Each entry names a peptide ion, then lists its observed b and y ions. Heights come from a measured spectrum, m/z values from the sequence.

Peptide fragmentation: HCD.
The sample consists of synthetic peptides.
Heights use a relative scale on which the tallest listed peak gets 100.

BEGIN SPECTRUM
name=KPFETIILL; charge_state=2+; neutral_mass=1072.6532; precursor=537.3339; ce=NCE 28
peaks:
132.102 22 y1
226.155 1 b2
245.186 34 y2
302.160 1 b5++
358.270 1 y3
358.703 1 b6++
373.223 1 b3
415.245 3 b7++
471.787 1 b8++
502.266 1 b4
603.314 4 b5
716.398 46 b6
829.482 100 b7
942.566 33 b8
END SPECTRUM

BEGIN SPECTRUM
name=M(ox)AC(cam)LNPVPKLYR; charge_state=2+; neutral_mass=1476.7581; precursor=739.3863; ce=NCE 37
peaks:
175.119 15 y1
219.080 20 b2
338.182 7 y2
379.110 48 b3
436.771 2 y7++
451.266 6 y3
492.194 3 b4
579.361 3 y4
606.237 3 b5
630.350 2 y10++
676.414 47 y5
775.482 6 y6
872.535 100 y7
986.578 41 y8
1099.662 20 y9
1259.693 12 y10
1330.730 3 y11
END SPECTRUM

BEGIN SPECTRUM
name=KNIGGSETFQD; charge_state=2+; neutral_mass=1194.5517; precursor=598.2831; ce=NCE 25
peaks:
134.045 8 y1
243.145 4 b2
262.103 68 y2
356.229 22 b3
394.201 13 b8++
409.172 17 y3
413.251 7 b4
467.735 14 b9++
470.272 7 b5
510.219 7 y4
531.764 47 b10++
557.304 8 b6
639.262 3 y5
686.347 31 b7
726.294 2 y6
783.316 2 y7
787.394 92 b8
840.337 8 y8
934.463 100 b9
953.421 3 y9
1062.521 7 b10
END SPECTRUM

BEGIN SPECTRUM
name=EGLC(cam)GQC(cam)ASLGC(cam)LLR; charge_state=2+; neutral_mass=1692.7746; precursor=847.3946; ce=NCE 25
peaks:
175.119 27 y1
187.071 9 b2
288.203 16 y2
300.155 9 b3
401.287 15 y3
460.186 17 b4
517.208 4 b5
561.318 19 y4
589.294 4 y10++
617.805 2 y11++
618.339 88 y5
645.266 13 b6
697.820 84 y12++
731.423 39 y6
754.363 23 y13++
782.873 7 y14++
805.297 7 b7
818.455 82 y7
876.334 13 b8
889.492 55 y8
963.366 7 b9
1049.523 100 y9
1076.450 9 b10
1133.471 1 b11
1177.582 20 y10
1234.603 81 y11
1293.502 2 b12
1394.634 17 y12
1406.586 2 b13
1519.670 4 b14
END SPECTRUM